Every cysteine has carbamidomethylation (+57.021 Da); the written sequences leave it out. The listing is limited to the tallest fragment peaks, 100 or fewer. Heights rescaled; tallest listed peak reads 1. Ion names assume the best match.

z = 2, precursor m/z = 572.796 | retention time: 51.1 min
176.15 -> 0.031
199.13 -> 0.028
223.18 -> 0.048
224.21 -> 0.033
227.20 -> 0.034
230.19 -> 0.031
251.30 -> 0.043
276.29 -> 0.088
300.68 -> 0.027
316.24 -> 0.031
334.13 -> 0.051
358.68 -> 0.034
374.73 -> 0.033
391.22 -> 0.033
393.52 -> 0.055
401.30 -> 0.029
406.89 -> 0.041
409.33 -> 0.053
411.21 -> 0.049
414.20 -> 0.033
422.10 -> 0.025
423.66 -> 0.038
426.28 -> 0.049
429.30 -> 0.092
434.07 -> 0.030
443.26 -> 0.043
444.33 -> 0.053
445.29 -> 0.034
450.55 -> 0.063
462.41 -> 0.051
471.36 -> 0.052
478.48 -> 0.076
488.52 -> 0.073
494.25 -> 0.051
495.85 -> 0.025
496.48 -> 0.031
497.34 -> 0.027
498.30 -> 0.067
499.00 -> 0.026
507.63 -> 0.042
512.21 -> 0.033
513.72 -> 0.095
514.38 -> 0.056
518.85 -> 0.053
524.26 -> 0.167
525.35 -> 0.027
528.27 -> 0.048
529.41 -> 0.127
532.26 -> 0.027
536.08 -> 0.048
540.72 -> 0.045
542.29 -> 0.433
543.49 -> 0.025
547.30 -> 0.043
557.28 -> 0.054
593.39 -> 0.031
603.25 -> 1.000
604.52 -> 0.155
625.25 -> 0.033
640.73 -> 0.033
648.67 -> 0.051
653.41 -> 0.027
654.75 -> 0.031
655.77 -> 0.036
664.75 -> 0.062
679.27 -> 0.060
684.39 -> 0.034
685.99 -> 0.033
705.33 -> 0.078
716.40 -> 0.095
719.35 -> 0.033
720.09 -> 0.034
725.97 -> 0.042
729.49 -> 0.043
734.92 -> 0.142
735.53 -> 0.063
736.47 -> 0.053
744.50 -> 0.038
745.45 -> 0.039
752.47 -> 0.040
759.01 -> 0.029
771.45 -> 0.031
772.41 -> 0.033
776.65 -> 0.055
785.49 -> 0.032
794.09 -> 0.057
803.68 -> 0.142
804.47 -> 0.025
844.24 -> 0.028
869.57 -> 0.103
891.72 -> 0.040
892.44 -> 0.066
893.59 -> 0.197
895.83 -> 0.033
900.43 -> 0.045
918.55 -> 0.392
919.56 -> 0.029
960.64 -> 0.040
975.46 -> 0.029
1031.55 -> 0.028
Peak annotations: 276.29 y2 | 391.22 y3 | 603.25 y5 | 716.40 y6 | 803.68 y7 | 918.55 y8 | 1031.55 y9 | 227.20 b2 | 429.30 b4 | 542.29 b5 | 869.57 b8 | 785.49 y7-H2O | 411.21 b4-H2O | 524.26 b5-H2O | 401.30 a4 | 525.35 b5-H2O isotope | 543.49 b5 isotope | 919.56 y8 isotope
Shortlist: {"LLDSLPS(fo)DTR": 0.85}
PTMs: formylation on S7
Formula: C48H81N13O19
Monoisotopic mass: 1143.5772 Da
Source protein: Plasma protease C1 inhibitor (SERPING1, P05155)
Position in protein: 277-286
Species: Homo sapiens
Order taken from the database: P6-S7, T9-R10

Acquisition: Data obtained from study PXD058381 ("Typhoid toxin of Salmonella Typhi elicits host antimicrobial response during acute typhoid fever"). Source species: Homo sapiens. The digestion used trypsin. Mass spectrometer LTQ Orbitrap Elite, fragmentation CID. The fragment scans are low resolution (about ±0.5 m/z).